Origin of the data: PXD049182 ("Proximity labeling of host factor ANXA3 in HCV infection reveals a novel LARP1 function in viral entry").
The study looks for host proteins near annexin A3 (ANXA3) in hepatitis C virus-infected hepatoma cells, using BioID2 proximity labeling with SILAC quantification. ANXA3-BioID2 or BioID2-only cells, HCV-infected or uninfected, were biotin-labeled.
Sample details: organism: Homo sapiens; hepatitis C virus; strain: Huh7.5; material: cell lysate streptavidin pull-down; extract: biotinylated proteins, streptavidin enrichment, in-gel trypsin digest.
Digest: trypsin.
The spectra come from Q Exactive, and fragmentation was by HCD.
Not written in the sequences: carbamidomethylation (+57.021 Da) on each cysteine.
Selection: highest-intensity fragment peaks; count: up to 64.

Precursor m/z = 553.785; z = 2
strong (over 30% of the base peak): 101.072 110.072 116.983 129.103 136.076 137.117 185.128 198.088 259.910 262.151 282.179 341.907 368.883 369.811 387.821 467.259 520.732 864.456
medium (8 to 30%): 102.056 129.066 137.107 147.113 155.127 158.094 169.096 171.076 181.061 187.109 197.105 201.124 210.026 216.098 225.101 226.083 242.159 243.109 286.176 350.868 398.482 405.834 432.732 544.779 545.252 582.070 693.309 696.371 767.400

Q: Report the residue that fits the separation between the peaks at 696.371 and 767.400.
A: Difference 71.029, in line with alanine (A) (residue mass 71.037).

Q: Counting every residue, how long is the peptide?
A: 10 residues.

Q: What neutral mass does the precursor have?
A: It is 1105.555 Da, since (m/z − 1.00728) × 2 gives that value.

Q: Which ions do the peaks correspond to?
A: 185.128 is y1 +R[+10.0083] | 282.179 is y2 +P | 467.259 is y4 +NA | 696.371 is y6 +TQ | 767.400 is y7 +A | 864.456 is y8 +P | 432.732 is y8²⁺ | 243.109 is b2 +QN | 225.101 is b2-H2O | 226.083 is b2-NH3 | 101.072 is a1 | 544.779 is parent-H2O²⁺

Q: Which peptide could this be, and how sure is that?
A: {"QNPATQNAPR[+10.0083]": "99%"}

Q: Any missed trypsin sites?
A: No site was missed.

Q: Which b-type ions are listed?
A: b2.

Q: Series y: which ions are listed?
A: y1, y2, y4, y6, y7 and y8.

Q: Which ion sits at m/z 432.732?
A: At m/z 432.732: y8²⁺, corresponding to the last 8 residues (PATQNAPR), charge 2+.